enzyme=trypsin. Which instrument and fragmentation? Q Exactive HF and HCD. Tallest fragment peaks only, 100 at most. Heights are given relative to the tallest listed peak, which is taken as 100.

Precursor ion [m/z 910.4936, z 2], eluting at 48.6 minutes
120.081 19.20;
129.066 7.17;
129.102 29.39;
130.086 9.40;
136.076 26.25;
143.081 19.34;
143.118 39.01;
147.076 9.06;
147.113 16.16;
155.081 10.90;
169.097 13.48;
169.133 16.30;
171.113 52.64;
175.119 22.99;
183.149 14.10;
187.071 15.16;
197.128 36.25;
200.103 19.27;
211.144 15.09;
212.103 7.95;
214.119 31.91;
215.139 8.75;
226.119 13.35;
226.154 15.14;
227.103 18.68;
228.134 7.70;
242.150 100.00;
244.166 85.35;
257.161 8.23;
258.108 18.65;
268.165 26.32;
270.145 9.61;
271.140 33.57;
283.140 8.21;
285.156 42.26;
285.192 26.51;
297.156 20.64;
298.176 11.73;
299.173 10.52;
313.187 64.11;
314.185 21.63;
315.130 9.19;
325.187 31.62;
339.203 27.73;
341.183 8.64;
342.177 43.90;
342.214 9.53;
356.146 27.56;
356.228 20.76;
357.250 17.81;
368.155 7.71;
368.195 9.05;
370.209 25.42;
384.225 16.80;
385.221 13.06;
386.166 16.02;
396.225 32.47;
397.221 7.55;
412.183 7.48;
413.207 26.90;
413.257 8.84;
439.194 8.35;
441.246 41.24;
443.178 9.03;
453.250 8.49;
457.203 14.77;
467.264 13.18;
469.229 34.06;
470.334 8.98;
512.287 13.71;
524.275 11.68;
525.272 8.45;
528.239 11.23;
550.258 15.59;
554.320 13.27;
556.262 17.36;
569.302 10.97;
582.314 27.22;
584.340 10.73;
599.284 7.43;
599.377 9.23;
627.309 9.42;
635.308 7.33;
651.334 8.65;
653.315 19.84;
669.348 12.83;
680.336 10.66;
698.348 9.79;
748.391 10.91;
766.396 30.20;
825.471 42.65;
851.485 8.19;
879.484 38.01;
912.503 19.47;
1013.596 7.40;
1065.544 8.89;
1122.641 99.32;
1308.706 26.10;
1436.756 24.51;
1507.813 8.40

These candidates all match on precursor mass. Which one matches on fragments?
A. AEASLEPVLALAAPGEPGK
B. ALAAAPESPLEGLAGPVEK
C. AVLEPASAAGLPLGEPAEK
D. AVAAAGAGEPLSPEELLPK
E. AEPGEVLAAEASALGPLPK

Choice D, AVAAAGAGEPLSPEELLPK. b and y ion matches: 4 for A, 1 for B, 2 for C, 19 for D and 3 for E.

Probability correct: 0.99
Assigned peaks:
* 147.113 = y1+
* 244.166 = y2+
* 357.250 = y3+
* 470.334 = y4+
* 599.377 = y5+
* 825.471 = y7+
* 912.503 = y8+
* 1122.641 = y10+
* 1308.706 = y12+
* 1436.756 = y14+
* 1507.813 = y15+
* 171.113 = b2+
* 242.150 = b3+
* 313.187 = b4+
* 384.225 = b5+
* 441.246 = b6+
* 512.287 = b7+
* 569.302 = b8+
* 698.348 = b9+
* 129.102 = y1-H2O+
* 130.086 = y1-NH3+
* 226.154 = y2-H2O+
* 680.336 = b9-H2O+
* 143.118 = a2+
* 285.192 = a4+
* 356.228 = a5+
* 200.103 = int(AAG)
* 214.119 = int(AAA)
* 258.108 = int(AGE)
* 271.140 = int(AAAG)
* 298.176 = int(PLS)
* 315.130 = int(GAGE)
* 356.146 = int(PEE)
* 443.178 = int(SPEE)
* 469.229 = int(PEEL)
* 524.275 = int(PLSPE)
* 582.314 = int(PEELL)
* 653.315 = int(PLSPEE)